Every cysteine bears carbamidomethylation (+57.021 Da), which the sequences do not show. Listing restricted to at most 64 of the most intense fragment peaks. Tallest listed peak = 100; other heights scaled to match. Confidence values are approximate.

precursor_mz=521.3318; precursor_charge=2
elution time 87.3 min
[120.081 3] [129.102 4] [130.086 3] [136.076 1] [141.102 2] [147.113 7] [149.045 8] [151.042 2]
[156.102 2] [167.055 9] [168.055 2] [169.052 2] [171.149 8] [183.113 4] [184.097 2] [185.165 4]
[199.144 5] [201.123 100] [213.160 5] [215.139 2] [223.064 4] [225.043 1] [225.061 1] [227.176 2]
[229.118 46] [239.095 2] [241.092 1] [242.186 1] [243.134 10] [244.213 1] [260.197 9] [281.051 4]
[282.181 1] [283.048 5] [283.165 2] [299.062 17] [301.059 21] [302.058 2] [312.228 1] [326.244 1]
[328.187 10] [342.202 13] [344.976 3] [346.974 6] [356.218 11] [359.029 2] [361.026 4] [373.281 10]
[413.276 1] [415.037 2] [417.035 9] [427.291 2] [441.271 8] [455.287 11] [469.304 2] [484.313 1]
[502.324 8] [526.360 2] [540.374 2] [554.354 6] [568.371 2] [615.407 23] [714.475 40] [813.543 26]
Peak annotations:
mz,ion
147.11,y(1)
260.20,y(2)
373.28,y(3)
502.32,y(4)
615.41,y(5)
714.48,y(6)
813.54,y(7)
229.12,b(2)
328.19,b(3)
129.10,y(1)-H2O
130.09,y(1)-NH3
242.19,y(2)-H2O
484.31,y(4)-H2O
201.12,a(2)
171.15,VV-CO internal
185.17,LV-CO internal
199.14,VV internal
213.16,LV internal
215.14,LE-CO internal
227.18,LL internal
243.13,LE internal
312.23,LVV internal
342.20,VLE internal
356.22,LEL internal
441.27,VVLE internal
455.29,VLEL internal
469.30,LELL internal
Top hit: DLVVLELLK
Assignment confidence: near certain
Mods: none | Formula: C49H88N10O14 | Monoisotopic mass: 1040.6481 Da | Precursor mass error: +0.9 ppm | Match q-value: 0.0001 | Source protein: ATP-dependent RNA helicase (EHI_052790, C4M3R8) | Order taken from the database: D1-L2

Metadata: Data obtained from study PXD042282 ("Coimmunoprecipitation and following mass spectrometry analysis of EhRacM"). This sample is of Entamoeba histolytica HM-1:IMSS origin. Experimental condition: strain: HM-1:IMSS; material: trophozoites; genotype: empty vector (pEhEx-HA mock); treatment: DSP crosslinking; medium: BIS medium; extract: anti-HA co-immunoprecipitation eluate. enzyme=trypsin. Which instrument? Orbitrap Fusion Lumos.